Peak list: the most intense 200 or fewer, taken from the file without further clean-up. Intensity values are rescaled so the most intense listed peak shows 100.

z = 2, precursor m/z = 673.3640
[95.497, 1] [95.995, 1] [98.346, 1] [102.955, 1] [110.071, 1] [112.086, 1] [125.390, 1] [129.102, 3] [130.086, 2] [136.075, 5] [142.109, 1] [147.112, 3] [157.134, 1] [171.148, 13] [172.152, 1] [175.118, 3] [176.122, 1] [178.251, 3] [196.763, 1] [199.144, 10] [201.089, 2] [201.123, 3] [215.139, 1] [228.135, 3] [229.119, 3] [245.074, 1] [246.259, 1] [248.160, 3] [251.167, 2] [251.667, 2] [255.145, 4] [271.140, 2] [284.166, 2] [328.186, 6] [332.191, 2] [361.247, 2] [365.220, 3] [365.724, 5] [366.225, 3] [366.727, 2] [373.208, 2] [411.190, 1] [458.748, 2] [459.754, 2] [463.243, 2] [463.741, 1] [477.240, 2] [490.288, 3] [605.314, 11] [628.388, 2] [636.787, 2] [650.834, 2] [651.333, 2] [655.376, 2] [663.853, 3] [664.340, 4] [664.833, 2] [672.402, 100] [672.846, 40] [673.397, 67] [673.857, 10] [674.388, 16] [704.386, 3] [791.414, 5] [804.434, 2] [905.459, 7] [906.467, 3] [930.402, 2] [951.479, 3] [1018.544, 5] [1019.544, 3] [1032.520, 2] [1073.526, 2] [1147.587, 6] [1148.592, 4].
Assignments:
y1-H2O: 129.102
y1-NH3: 130.086
y1: 147.112
a2: 171.148
a2 isotope: 172.152
b2: 199.144
int VE-CO: 201.123
int IT: 215.139
int LN: 228.135
int VE: 229.119
y2: 248.160
b3: 328.186
y3: 361.247
y4: 490.288
y5: 605.314
y6: 704.386
y7: 791.414
y8: 905.459
y8 isotope: 906.467
y9: 1018.544
y9 isotope: 1019.544
y10: 1147.587
y10 isotope: 1148.592
Assignment: VVELNSVN(+0.98)EITK
Match confidence: 99%
Other contenders: none in contention
Mods: deamidation on N8
Calculated mass: 1344.7137 Da
Precursor mass error: -0.2 ppm
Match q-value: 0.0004
Precursor neutral mass: 1344.713 Da
Order taken from the database: none

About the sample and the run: Conditions of this sample: organism: Saccharomyces cerevisiae. The protein sample was treated with trypsin for digestion. MS2 fragmentation method: HCD.